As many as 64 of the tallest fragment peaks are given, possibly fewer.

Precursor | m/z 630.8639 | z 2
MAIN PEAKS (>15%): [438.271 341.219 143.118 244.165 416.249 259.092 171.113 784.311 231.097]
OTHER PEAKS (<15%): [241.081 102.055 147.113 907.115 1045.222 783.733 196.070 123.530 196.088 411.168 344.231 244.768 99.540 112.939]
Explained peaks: y1 at 147.113, y2 at 244.165, y3 at 341.219, y4 at 438.271, b2 at 259.092, b2-H2O at 241.081, a1 at 102.055, a2 at 231.097
Best candidate: EELAPALVPPPK
Confidence: fairly high, 90%
Molecular formula: C59H97N13O17; Backbone bonds with an ion: 5 of 11; Cleavage: one end was not made by the enzyme

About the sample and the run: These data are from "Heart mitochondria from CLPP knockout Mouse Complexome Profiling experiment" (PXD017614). Organism(s): Mus musculus. Experimental condition: material: heart mitochondria; extract: digitonin, BN-PAGE gel slices. The protein sample was treated with trypsin for digestion. The instrument in this experiment was Q Exactive. Multiply charged fragments may be listed at their singly charged m/z, since the data were charge-deconvoluted.